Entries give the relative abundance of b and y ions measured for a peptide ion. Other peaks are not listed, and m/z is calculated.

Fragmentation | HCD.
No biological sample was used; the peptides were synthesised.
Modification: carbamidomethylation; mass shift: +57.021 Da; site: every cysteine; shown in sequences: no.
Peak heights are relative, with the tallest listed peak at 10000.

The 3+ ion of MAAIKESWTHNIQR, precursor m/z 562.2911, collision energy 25
203.085(3333) = b2
274.122(5000) = b3
334.185(3333) = y5 2+
530.305(3333) = y4
585.786(3333) = y9 2+
649.834(10000) = y10 2+
667.363(3333) = y5
706.376(5000) = y11 2+
741.894(10000) = y12 2+
777.413(8335) = y13 2+

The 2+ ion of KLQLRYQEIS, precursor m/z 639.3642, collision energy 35
106.050(882) = y1
219.134(1176) = y2
242.186(1617) = b2
370.245(1029) = b3
401.750(294) = b6 2+
465.780(1911) = b7 2+
483.329(294) = b4
530.301(10000) = b8 2+
586.843(2793) = b9 2+
795.400(1617) = y6
802.493(1176) = b6
908.484(3381) = y7
930.552(1764) = b7
1036.542(8966) = y8
1059.595(6027) = b8
1149.626(6615) = y9

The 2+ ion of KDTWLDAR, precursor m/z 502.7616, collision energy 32
175.119(1100) = y1
244.129(1400) = b2
246.156(10000) = y2
345.177(600) = b3
361.183(1000) = y3
474.267(2200) = y4
531.256(100) = b4
644.340(200) = b5
660.346(2600) = y5
759.367(1300) = b6
761.394(5601) = y6
876.421(7900) = y7